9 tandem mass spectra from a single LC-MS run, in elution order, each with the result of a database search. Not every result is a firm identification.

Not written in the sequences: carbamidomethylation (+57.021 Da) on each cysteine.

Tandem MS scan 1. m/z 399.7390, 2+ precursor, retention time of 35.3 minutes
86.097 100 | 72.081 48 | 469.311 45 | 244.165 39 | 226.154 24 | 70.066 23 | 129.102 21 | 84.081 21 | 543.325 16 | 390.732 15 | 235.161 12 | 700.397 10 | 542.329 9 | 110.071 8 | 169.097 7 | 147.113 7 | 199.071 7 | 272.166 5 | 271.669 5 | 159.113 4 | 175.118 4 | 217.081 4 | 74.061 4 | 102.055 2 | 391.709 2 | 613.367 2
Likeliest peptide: ESIPKPK (leaning)
Ion assignments: immonium L/I 86.097; y4 469.311; y2 244.165; y2-18 226.154; immonium P 70.066; y1-18 129.102; immonium K-17 84.081; p-18(2+) 390.732; y4(2+) 235.161; y1 147.113; b2-18 199.071; b2 217.081; a1 102.055

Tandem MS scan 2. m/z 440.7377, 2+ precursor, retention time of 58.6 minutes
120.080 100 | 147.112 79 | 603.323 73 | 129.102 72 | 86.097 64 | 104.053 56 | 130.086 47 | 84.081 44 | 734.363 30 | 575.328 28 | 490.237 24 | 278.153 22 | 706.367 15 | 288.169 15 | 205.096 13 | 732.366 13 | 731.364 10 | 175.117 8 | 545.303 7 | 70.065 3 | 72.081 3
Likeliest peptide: GREFIMK (leaning)
Ion assignments: immonium F 120.080; y1 147.112; b5 603.323; y1-18 129.102; immonium L/I 86.097; immonium M 104.053; y1-17 130.086; immonium K-17 84.081; b6 734.363; a5 575.328; b4 490.237; y2 278.153; a6 706.367

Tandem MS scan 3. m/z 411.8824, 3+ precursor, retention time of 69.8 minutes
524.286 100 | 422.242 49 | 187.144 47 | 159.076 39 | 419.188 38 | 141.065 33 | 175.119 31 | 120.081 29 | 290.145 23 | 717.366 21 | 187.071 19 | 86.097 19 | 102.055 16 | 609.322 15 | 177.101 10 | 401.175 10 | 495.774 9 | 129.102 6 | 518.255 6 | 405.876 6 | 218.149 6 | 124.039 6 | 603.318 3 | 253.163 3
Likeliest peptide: GEGFGVEVQRR (fairly confident)
Formula: C52H84N18O17; Precursor error: -0.7 ppm; Bond coverage: 4 of 10; Protein match: Glutamyl-tRNA(Gln) amidotransferase subunit A (gatA, Q88PB9); Residues: 345-355; Order taken from the database: G1-E2, G5-R10
Ion assignments: y9(2+) 524.286; y7(2+) 422.242; a2 159.076; y1 175.119; immonium F 120.081; b2 187.071; immonium E 102.055; y8(2+) 495.774; p-18(3+) 405.876
Probably co-isolated: LRFEGNVEDR, 3+, precursor 412.21. Ions: y2 290.145; y3 419.188; y4 518.255; b5 603.318; b6 717.366

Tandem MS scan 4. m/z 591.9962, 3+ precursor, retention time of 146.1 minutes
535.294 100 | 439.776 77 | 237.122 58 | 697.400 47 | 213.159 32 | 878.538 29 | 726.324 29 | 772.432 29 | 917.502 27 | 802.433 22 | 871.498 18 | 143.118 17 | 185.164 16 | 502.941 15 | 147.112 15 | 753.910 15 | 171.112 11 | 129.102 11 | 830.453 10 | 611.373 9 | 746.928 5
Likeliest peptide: VAPPLSDSEPGLHLTLK (fairly confident)
Formula: C80H132N20O25; Precursor error: -0.3 ppm; Bond coverage: 4 of 16; Protein match: Paraquat-inducible protein B (PP_0599, Q88Q96); Residues: 147-163; Order taken from the database: V1-A2, P4-E9, P10-L16
Ion assignments: y15(3+) 535.294; y8(2+) 439.776; y8 878.538; y15(2+) 802.433; a2 143.118; y14(3+) 502.941; y1 147.112; y14(2+) 753.910; b2 171.112; y1-18 129.102

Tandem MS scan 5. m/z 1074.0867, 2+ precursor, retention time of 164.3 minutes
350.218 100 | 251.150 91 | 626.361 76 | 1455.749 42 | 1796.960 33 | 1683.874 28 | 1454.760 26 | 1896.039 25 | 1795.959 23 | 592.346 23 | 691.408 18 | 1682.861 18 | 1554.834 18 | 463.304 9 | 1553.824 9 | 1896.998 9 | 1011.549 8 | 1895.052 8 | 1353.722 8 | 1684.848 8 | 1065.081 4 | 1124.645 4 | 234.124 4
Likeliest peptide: LHVIEVVNDLGQTLSGSPIR (leaning)
Ion assignments: b3 350.218; b2 251.150; b5 592.346; b6 691.408; b4 463.304; p-18(2+) 1065.081

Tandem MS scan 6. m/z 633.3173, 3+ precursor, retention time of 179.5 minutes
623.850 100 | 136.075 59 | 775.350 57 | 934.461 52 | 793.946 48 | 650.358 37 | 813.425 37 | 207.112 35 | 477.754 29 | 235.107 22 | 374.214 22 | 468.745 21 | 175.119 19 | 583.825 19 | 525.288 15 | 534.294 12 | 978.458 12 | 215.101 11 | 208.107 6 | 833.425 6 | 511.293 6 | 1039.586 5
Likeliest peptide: unassigned

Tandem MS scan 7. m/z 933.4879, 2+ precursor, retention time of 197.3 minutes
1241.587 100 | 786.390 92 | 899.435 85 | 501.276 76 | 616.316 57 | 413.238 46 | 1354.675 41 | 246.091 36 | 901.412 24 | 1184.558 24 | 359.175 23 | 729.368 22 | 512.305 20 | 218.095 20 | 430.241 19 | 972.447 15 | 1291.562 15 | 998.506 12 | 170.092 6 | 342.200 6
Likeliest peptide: AVLEVLGGEVPADWPSAR (fairly confident)
Formula: C84H132N22O26; Precursor error: -3.8 ppm; Bond coverage: 8 of 17; Protein match: phosphoenolpyruvate--protein phosphotransferase (fruB, Q88PQ5); Residues: 269-286; Order taken from the database: A1-E4, G8-E9, P11-D13, P15-R18
Ion assignments: y12 1241.587; y8 899.435; y5 616.316; b4 413.238; y13 1354.675; y11 1184.558; b5 512.305; y4 430.241; y9 998.506; internal VLE 342.200

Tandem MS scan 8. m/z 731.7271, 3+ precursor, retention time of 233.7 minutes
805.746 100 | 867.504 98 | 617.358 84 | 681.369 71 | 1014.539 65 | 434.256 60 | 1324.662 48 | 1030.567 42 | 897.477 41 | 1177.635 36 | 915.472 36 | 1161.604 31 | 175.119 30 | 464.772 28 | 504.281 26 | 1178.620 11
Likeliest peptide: unknown

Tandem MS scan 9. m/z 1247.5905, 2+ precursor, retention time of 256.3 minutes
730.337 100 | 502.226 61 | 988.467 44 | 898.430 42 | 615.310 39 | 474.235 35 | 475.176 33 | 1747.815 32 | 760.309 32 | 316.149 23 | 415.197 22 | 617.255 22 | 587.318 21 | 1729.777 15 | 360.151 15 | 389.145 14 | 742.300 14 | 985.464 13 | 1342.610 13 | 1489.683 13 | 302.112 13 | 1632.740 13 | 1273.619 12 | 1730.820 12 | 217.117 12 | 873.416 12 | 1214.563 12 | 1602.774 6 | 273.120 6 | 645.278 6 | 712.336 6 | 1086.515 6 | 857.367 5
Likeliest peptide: unknown

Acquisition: Organism: Pseudomonas putida KT2440. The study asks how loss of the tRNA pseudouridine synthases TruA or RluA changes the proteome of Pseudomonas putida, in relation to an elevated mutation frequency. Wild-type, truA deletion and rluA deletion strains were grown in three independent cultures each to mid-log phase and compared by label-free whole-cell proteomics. Experimental condition: strain: PaW85 (KT2440 isogenic); material: whole cells; genotype: rluA deletion; medium: M9 glucose + casamino acids; time: mid-log phase. Digested with trypsin. The measurements were made on LTQ Orbitrap XL.